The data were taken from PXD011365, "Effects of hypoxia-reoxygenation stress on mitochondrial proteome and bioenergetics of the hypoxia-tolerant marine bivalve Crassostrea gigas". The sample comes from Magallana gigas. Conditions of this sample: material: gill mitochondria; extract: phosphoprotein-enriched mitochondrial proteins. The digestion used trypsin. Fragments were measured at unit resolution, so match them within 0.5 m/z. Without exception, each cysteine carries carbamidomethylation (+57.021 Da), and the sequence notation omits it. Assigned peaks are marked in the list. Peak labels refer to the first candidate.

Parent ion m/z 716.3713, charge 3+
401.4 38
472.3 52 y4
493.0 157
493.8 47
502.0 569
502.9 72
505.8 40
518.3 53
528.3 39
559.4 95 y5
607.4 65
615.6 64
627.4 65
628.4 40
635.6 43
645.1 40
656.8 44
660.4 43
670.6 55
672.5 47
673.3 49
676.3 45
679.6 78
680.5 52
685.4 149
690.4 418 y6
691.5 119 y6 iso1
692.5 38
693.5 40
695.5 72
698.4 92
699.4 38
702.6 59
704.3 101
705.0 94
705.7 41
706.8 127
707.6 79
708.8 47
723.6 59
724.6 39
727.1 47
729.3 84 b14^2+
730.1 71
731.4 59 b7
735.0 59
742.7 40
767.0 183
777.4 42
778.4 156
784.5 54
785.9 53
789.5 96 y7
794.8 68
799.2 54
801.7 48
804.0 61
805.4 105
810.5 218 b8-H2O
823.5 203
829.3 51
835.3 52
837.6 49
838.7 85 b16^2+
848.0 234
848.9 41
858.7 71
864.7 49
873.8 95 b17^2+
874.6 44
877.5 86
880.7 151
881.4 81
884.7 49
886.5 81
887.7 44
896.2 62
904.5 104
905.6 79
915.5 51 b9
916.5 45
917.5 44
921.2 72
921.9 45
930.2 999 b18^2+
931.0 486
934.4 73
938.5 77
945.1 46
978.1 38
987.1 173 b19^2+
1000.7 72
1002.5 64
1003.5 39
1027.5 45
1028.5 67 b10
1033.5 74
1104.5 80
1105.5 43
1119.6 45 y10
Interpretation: KVTSEDAPSISDQVMSALLR (99%)
Formula: C90H155N25O33S | Calculated monoisotopic mass: 2146.0940 Da | Matched intensity: 28% | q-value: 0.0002 | Precursor neutral mass: 2146.092 Da | Order not shown by the fragments: K1-A7, P8-S9, S11-Q13